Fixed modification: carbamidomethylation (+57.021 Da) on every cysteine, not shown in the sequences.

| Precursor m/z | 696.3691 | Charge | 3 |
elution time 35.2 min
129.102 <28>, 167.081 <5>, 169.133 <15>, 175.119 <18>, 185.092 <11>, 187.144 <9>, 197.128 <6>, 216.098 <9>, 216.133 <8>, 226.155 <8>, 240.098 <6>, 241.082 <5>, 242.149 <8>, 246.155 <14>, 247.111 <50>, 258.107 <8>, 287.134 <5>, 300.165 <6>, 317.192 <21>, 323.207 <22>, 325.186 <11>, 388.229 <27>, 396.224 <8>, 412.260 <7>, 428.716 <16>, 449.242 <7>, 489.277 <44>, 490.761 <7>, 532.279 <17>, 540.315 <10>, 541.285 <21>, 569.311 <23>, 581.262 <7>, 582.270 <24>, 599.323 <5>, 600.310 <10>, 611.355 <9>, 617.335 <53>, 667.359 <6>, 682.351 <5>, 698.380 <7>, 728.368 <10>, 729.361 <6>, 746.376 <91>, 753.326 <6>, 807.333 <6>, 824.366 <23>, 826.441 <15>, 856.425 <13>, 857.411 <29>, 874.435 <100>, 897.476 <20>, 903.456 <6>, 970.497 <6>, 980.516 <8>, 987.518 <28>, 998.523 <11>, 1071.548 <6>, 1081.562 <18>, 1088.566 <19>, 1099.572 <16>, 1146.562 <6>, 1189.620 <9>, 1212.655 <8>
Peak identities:
- y1 +R, 175.12
- y2 +A, 246.16
- y3 +A, 317.19
- y4 +A, 388.23
- y5 +T, 489.28
- y6 +Q, 617.34
- y7 +E, 746.38
- y8 +Q, 874.44
- y9 +L, 987.52
- y10 +T, 1088.57
- y11 +T, 1189.62
- b2 +KS, 216.13
- b5 +PVQ, 540.32
- b6 +A, 611.36
- b7 +S, 698.38
- b8 +Q, 826.44
- b9 +A, 897.48
- b9++, 449.24
- b10 +T, 998.52
- b11 +T, 1099.57
- b12 +L, 1212.66
- y3-NH3, 300.17
- y6-H2O, 599.32
- y6-NH3, 600.31
- y7-H2O, 728.37
- y8-H2O, 856.43
- y8-NH3, 857.41
- y8-H2O++, 428.72
- y9-NH3, 970.50
- y10-NH3, 1071.55
- b10-H2O, 980.52
- b10-H2O++, 490.76
- b11-H2O, 1081.56
- b11-H2O++, 541.29
- internal SP-H2O, 167.08
- internal PV-CO, 169.13
- internal SP, 185.09
- internal PV, 197.13
- internal SQ, 216.10
- internal QE-H2O, 240.10
- internal LQ, 242.15
- internal QE, 258.11
- internal QAS, 287.13
- internal PVQ, 325.19
- internal PVQA, 396.22
First choice: KSPVQASQATTLQEQTAAAR selected as M+1 (fairly confident, 90%)
Modified residues: none; Cleavages seen: 16 of 19

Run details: The sample comes from Homo sapiens. Fragmentation mode: HCD.